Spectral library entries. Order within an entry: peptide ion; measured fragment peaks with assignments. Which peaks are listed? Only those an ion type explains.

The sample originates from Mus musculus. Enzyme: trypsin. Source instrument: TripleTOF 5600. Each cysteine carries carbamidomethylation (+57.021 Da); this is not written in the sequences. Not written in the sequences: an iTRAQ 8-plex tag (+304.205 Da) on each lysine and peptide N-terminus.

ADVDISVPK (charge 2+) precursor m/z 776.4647
(376.251, 26) (b1)
(451.309, 32) (y1)
(491.276, 56) (b2)
(548.365, 100) (y2)
(705.375, 58) (b4)
(767.456, 24) (precursor-H2O²⁺)
(767.939, 22) (precursor-NH3²⁺)
(818.451, 30) (b5)
(847.572, 25) (y5)
(905.481, 50) (b6)
(986.539, 44) (b7-H2O)
Est. probability: 99%

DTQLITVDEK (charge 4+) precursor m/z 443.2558
(101.072, 13) (imm(Q))
(316.149, 12) (internal TVD)
(420.237, 100) (b1)
(451.312, 27) (y1)
(503.268, 17) (b2-H2O)
(521.290, 14) (b2)
(562.347, 13) (y2-H2O)
(580.358, 19) (y2)
(621.348, 18) (a3)
(631.337, 25) (b3-H2O)
(649.353, 53) (b3)
(762.437, 27) (b4)
Est. probability: 99%